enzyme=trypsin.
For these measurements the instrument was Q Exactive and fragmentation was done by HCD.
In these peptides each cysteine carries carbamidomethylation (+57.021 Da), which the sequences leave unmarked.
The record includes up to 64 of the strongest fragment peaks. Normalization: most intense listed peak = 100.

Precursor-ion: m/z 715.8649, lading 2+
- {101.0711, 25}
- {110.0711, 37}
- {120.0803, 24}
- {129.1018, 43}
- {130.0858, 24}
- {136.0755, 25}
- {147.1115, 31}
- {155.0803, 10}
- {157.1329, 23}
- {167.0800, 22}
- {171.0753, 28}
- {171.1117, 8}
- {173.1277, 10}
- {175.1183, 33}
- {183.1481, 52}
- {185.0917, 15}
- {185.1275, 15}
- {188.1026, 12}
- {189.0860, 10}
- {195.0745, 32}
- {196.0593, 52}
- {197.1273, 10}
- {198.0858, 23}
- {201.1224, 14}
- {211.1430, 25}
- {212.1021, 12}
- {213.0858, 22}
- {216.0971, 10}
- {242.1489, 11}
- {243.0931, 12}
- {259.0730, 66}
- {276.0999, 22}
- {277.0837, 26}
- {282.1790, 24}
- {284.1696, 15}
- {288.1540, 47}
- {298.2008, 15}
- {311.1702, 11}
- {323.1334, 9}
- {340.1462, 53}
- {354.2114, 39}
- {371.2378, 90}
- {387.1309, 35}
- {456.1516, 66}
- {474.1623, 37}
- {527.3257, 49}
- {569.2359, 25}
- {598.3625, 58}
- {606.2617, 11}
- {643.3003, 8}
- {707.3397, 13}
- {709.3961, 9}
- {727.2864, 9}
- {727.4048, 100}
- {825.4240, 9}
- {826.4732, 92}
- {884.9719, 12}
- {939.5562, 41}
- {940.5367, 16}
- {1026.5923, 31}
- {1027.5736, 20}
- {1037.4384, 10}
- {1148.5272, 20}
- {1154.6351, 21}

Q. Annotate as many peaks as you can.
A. 175.1183: y1, 371.2378: y3, 527.3257: y5, 598.3625: y6, 727.4048: y7, 826.4732: y8, 939.5562: y9, 1026.5923: y10, 1154.6351: y11, 277.0837: b2, 354.2114: y3-17, 709.3961: y7-18, 213.0858: b2-64, 259.0730: b2-18, 387.1309: b3-18, 474.1623: b4-18, 173.1277: internal-SL-28, 188.1026: internal-QS-28, 197.1273: internal-VP, 198.0858: internal-QS-18, 201.1224: internal-SL, 216.0971: internal-QS, 276.0999: internal-M[+15.9949]Q, 101.0711: Imm-Q

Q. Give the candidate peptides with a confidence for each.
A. {"EM[+15.9949]QSLVEAGVPVR": 0.99}

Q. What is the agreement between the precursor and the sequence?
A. Against the calculated m/z of 715.8690, the error is -5.8 ppm.

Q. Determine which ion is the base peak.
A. m/z 727.4048 is labelled y7, which refers to the last 7 residues (EAGVPVR), charge 1+.